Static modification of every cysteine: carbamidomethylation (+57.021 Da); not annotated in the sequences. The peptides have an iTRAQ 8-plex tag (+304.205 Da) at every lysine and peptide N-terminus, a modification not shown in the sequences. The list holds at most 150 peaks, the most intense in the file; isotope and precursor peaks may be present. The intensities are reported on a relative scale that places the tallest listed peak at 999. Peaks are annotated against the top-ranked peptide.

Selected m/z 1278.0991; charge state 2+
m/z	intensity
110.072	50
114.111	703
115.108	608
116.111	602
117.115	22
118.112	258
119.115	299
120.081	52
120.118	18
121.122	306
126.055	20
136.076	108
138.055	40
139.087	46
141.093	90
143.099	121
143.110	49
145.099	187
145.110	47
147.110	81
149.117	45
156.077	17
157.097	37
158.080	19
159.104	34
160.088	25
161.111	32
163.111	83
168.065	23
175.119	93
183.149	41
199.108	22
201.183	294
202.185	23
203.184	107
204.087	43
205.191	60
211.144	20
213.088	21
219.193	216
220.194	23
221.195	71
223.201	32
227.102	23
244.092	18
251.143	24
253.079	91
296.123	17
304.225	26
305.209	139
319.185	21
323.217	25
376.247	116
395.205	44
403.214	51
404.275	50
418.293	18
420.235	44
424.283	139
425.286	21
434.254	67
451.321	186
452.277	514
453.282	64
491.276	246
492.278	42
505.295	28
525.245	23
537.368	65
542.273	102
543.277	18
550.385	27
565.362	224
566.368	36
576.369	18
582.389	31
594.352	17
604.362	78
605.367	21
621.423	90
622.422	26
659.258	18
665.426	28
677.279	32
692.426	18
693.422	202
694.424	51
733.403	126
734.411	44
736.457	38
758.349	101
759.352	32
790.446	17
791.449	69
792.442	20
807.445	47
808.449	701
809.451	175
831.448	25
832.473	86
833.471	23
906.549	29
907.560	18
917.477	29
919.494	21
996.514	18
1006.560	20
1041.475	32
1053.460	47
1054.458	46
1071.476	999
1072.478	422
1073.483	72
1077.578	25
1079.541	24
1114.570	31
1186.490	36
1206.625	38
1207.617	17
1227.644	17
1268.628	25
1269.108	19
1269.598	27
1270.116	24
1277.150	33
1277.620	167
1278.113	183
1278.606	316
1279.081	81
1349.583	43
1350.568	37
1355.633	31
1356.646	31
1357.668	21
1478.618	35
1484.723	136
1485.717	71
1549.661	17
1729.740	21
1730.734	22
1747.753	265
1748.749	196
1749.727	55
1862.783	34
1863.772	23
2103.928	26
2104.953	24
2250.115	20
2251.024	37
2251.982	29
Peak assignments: 175.119: y1+; 395.205: y3+; 542.273: y4+; 758.349: y6+; 1071.476: y9+; 1186.490: y10+; 1349.583: y11+; 1478.618: y12+; 1549.661: y13+; 1747.753: y15+; 1862.783: y16+; 2103.928: y18+; 452.277: b1+; 565.362: b2+; 693.422: b3+; 808.449: b4+; 1006.560: b6+; 1077.578: b7+; 1206.625: b8+; 1484.723: b10+; 525.245: y4-NH3+; 1053.460: y9-H2O+; 1729.740: y15-H2O+; 790.446: b4-H2O+; 424.283: a1+; 537.368: a2+; 665.426: a3+; 1269.108: precursor-H2O++; 199.108: internal PT; 213.088: internal DP; 244.092: internal QD; 677.279: internal PTAEYD; 136.076: immonium Y; 114.111: reporter ion; 115.108: reporter ion; 116.111: reporter ion; 117.115: reporter ion; 118.112: reporter ion; 119.115: reporter ion; 120.118: reporter ion; 121.122: reporter ion; 425.286: a1+ iso1; 453.282: b1+ iso1; 543.277: y4+ iso1; 566.368: b2+ iso1; 694.424: b3+ iso1; 759.352: y6+ iso1; 809.451: b4+ iso1; 1054.458: y9-H2O+ iso1; 1072.478: y9+ iso1; 1073.483: y9+ iso2; 1485.717: b10+ iso1; 1730.734: y15-H2O+ iso1; 1748.749: y15+ iso1; 1863.772: y16+ iso1
Plausible peptides:
  FLQDPTAEYDPSESEFGYR (confident, 99%)
Modifications: only the fixed ones
Formula: C108[13C]7H163N26[15N]O39
Calculated monoisotopic mass: 2554.1807 Da
Explained intensity: 60%
Backbone bonds with an ion: 13 of 18
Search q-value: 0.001
Source protein: Glutamyl aminopeptidase (C7M84_015081, A0A423SRS7)
Taxon: Penaeus vannamei

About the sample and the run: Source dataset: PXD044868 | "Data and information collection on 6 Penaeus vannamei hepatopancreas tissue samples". Origin (species): Penaeus vannamei. Sample conditions: material: hepatopancreas; treatment: white spot syndrome virus infection; time: 12 h post infection. Proteolysis was carried out with trypsin. Instrument = Q Exactive HF.